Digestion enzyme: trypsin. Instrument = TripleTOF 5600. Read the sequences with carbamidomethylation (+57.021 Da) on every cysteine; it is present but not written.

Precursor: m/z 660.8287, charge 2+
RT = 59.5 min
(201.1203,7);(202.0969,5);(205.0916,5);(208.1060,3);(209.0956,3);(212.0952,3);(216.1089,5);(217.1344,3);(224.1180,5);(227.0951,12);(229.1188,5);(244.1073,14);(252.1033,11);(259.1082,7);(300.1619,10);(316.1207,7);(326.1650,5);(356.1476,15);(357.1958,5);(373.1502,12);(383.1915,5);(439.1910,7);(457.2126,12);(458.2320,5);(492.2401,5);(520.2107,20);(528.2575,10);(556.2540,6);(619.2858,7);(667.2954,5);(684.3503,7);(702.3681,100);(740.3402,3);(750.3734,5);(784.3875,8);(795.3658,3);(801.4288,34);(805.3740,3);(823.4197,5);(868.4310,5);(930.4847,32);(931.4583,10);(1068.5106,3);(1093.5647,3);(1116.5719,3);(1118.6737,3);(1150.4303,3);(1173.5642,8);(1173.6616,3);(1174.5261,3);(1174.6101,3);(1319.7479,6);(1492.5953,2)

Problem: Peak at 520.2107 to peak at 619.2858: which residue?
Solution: The spacing comes out at 99.0751. That corresponds to valine (V), residue mass 99.0684.

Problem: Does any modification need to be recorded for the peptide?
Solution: None.

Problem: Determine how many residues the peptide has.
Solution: Residue count: 11.

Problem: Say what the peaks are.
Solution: 702.3681 is y6 | 801.4288 is y7 | 930.4847 is y8 | 1116.5719 is y9 | 1173.5642 is y10 | 520.2107 is b4 | 619.2858 is b5 | 1174.5261 is b10 | 684.3503 is y6-H2O | 201.1203 is TV internal | 229.1188 is EV internal | 244.1073 is GW internal | 373.1502 is GWE internal | 556.2540 is PEETV internal

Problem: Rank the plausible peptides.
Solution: FGWEVPEETVK
ID confidence: 0.99

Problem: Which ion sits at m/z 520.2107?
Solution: m/z 520.2107 is identified as b4, representing the first 4 residues (FGWE), charge 1+.

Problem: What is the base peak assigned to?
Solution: The ion y6 gives the peak at m/z 702.3681; it corresponds to the last 6 residues (PEETVK), charge 1+.

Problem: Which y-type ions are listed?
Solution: y6, y7, y8, y9 and y10.